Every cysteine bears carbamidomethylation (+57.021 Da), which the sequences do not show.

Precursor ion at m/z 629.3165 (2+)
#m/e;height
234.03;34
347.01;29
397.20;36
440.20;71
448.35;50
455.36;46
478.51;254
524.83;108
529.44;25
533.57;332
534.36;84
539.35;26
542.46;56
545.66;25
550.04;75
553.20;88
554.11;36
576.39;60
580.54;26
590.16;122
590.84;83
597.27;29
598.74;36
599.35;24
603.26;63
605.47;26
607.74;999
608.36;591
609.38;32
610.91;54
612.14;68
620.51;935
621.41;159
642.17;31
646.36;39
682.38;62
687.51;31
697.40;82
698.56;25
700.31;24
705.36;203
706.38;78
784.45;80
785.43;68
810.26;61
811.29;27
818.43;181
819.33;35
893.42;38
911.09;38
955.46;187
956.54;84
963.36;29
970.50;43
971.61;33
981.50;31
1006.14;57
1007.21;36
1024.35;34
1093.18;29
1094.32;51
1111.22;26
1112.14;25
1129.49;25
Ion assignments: {"y2": 234.03, "y4": 448.35, "y5": 576.39, "y6": 705.36, "y7": 818.43, "y8": 955.46, "y8++": 478.51, "b3": 440.20, "b4": 553.20, "b5": 682.38, "b6": 810.26, "b7-H2O": 893.42, "parent-H2O++": 620.51, "b4 M+1": 554.11, "y6 M+1": 706.38, "b6 M+1": 811.29, "y7 M+1": 819.33, "y8 M+1": 956.54}
Rank 1: [+43.0058]-MQHLEQTLSK (confidence 90%)
PTMs: carbamylation on the N-terminus
Intensity explained: 38%
Order not fixed by the main ion series: M1-Q2, T7-L8, S9-K10

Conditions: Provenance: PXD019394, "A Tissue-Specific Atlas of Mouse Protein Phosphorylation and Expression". The sample derives from Mus musculus. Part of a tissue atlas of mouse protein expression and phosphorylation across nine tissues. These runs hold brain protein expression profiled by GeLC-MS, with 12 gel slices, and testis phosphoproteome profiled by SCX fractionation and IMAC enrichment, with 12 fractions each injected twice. Digested with trypsin. The spectra come from LTQ Orbitrap, and fragmentation was by CID. Fragment m/z values are accurate only to about 0.5.